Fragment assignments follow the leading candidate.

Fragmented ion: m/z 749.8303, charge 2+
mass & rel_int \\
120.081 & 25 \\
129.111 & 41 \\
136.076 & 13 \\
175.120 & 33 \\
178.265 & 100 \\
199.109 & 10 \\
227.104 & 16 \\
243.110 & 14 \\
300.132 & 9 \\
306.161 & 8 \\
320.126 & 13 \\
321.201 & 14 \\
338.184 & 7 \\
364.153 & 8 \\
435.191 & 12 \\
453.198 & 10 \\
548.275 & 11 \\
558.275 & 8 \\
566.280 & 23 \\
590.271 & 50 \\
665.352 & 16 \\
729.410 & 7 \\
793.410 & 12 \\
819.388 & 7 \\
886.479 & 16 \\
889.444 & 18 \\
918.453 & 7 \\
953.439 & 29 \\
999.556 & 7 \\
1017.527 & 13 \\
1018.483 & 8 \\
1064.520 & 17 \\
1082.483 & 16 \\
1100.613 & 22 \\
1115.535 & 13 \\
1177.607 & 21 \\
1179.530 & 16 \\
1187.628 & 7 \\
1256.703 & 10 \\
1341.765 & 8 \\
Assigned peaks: 120.081 is imm(F), 175.120 is y_1, 306.161 is y_2, 320.126 is b_3, 453.198 is y_3, 548.275 is y_4-18, 558.275 is y_9-64^2, 566.280 is y_4, 590.271 is y_9^2, 665.352 is y_5, 729.410 is y_6-64, 793.410 is y_6, 889.444 is y_7-64, 953.439 is y_7, 1018.483 is y_8-64, 1082.483 is y_8, 1115.535 is y_9-64, 1179.530 is y_9
What it could be:
#1 FGDPEC[+57.0215]QVLM[+15.9949]MR [90%]
#2 FGDPEC[+57.0215]QVLMM[+15.9949]R [5%]
The site of the modification is ambiguous.
Modifications: carbamidomethylation on C6 and oxidation on M10
Elemental formula: C62H99N17O20S3
Intensity explained: 45%
Bonds covered: 9 of 11
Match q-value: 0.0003
Source protein: Phosphoribosylamine--glycine ligase (purD, Q2KBT9)
Protein positions: 287-298
Organism: Rhizobium etli
Observed mass: 1497.646 Da
Residues the ladder does not order: F1-D3
Likely co-fragmented peptide: LAGAGIVVTDDEALR (2+), giving 819.388 is y_7, 918.453 is y_8, 1017.527 is y_9, 1187.628 is y_11

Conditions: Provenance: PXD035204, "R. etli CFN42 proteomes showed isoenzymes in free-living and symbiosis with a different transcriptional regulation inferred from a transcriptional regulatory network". Sample source (organism): Rhizobium etli CFN 42. Conditions of this sample: strain: CFN42; material: bacteroids from root nodules; setting: symbiosis with Phaseolus vulgaris; time: 18 days post-inoculation. Enzyme: trypsin. Run on LTQ, fragmented with HCD.